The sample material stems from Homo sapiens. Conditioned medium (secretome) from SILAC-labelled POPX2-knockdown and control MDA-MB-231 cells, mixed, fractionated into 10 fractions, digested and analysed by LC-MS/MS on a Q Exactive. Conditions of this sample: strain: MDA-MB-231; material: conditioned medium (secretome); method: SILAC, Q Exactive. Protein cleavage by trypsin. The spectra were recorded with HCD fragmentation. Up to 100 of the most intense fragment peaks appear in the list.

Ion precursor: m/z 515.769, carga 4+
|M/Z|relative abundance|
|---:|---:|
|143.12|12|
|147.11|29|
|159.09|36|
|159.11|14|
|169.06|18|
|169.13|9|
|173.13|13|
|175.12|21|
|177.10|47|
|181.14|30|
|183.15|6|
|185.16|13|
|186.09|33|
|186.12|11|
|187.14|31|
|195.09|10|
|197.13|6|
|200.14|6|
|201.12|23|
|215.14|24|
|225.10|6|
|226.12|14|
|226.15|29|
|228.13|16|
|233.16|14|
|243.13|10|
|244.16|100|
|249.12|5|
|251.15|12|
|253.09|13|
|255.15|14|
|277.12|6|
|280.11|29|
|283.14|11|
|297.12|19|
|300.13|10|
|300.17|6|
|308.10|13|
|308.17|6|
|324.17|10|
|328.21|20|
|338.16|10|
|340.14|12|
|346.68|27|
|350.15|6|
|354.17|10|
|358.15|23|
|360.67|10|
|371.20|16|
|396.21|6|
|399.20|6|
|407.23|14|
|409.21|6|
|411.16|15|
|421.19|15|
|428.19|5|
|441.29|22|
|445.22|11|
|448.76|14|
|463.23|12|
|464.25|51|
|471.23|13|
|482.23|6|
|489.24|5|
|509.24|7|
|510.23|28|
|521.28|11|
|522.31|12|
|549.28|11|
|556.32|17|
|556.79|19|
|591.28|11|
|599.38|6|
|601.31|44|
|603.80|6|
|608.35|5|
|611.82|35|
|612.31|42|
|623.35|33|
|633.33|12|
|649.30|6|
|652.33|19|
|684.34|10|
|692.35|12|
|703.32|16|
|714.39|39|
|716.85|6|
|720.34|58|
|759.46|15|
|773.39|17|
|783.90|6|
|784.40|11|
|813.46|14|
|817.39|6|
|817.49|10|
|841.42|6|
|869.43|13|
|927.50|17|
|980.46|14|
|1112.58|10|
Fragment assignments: y1 +K at 147.11; y2 +P at 244.16; y3 +Y at 407.23; y4 +G at 464.25; y5 +H at 601.31; y6 +L at 714.39; y7 +V at 813.46; y8 +N at 927.50; y10 +GQ at 1112.58; y10^2 at 556.79; b3 +GNK at 300.17; b4 +Y at 463.23; b5 +W at 649.30; b6 +A at 720.34; b6^2 at 360.67; y2-18 at 226.15; y11-17^2 at 612.31; b3-17 at 283.14; b4-18 at 445.22; b6-17 at 703.32; a6 at 692.35; internal GQN at 300.13; internal LHG at 308.17; internal HGY at 358.15; internal GQNV at 399.20; internal YWA at 421.19; internal LHGY at 471.23; internal KYWA at 549.28; imm(W) at 159.09
Possible identities:
- GNKYWAVQGQNVLHGYPK as its M+1 isotope 0.90
Modified residues: none; Molecular formula: C95H139N27O25; Monoisotopic mass: 2058.0435 Da; Share of listed intensity explained: 40%; Bonds covered: 13 of 17; Measured neutral mass: 2059.047 Da (M+1 peak)